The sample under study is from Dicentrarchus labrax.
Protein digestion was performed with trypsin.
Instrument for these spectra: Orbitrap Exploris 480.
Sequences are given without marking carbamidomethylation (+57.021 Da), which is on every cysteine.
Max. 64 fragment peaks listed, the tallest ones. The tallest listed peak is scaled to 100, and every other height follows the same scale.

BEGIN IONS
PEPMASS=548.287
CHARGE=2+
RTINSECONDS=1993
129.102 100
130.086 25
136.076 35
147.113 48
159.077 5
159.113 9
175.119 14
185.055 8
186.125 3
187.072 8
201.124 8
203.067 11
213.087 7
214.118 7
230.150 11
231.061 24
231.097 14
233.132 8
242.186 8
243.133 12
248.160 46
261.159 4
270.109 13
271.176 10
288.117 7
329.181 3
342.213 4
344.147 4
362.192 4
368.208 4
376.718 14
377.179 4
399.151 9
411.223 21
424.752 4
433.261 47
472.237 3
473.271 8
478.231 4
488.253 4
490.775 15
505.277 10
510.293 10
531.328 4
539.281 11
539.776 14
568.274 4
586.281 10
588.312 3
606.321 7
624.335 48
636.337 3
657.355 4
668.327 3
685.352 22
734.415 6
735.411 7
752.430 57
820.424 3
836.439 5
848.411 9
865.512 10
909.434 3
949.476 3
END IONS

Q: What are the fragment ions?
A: 129.102 [y1-H2O] | 130.086 [y1-NH3] | 136.076 [immonium Y] | 147.113 [y1] | 186.125 [NV-CO internal] | 203.067 [a2] | 214.118 [NV internal] | 230.150 [y2-H2O] | 231.061 [b2] | 242.186 [IK internal] | 248.160 [y2] | 342.213 [KNV internal] | 344.147 [b3] | 368.208 [y6-NH3 2+] | 376.718 [y6 2+] | 377.179 [NVY internal] | 411.223 [y3] | 424.752 [y7-NH3 2+] | 433.261 [y7 2+] | 472.237 [b4] | 478.231 [NVYT internal] | 490.775 [y8 2+] | 505.277 [KNVY internal] | 510.293 [y4] | 539.281 [precursor-H2O 2+] | 539.776 [precursor-NH3 2+] | 568.274 [b5-H2O] | 586.281 [b5] | 606.321 [y5-H2O] | 624.335 [y5] | 657.355 [a6] | 668.327 [b6-NH3] | 685.352 [b6] | 734.415 [y6-H2O] | 735.411 [y6-NH3] | 752.430 [y6] | 820.424 [a7] | 848.411 [b7] | 865.512 [y7]

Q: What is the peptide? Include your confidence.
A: DDIKNVYTK
Certainty: almost certain

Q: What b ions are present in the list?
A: b2, b3, b4, b5, b6 and b7.

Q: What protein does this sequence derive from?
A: Ba1 globin, like (hbba1, A0A8C4DPK7), residues 80 to 88; the same sequence is also encoded elsewhere (other genes: 1).

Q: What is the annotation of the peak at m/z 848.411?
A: The ion at m/z 848.411 is b7, corresponding to the first 7 residues (DDIKNVY), charge 1+.